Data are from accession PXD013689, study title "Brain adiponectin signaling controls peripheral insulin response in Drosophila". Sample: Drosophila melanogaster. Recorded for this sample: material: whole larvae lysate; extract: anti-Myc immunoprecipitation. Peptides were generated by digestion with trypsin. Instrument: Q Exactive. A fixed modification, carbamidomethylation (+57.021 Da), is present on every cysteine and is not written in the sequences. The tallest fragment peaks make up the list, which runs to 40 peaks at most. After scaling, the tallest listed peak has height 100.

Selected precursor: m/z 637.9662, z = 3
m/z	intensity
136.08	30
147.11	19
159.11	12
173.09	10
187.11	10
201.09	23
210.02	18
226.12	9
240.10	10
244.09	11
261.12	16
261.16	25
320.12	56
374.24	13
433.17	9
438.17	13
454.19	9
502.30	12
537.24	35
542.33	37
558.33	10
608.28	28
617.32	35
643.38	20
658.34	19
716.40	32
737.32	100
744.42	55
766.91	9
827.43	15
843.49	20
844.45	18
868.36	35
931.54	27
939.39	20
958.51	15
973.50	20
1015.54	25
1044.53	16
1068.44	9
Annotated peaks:
y1 +K: 147.11
y2 +N: 261.16
y3 +L: 374.24
y4 +Q: 502.30
y5 +D: 617.32
y6 +V: 716.40
y7 +Q: 844.45
y8 +E: 973.50
y9 +A: 1044.53
b4: 438.17
b5 +V: 537.24
b6 +A: 608.28
b7 +E: 737.32
b8 +M: 868.36
b9 +A: 939.39
b10 +E: 1068.44
y7-NH3: 827.43
internal-AE-CO: 173.09
internal-AE: 201.09
internal-DQ: 244.09
Peptide call: HNDAVAEMAEQVDQLNK
Estimated probability: 99%
PTMs: none; Elemental formula: C78H126N24O30S; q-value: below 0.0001; Neutral mass: 1910.877 Da; Stretches of unproven order: H1-A4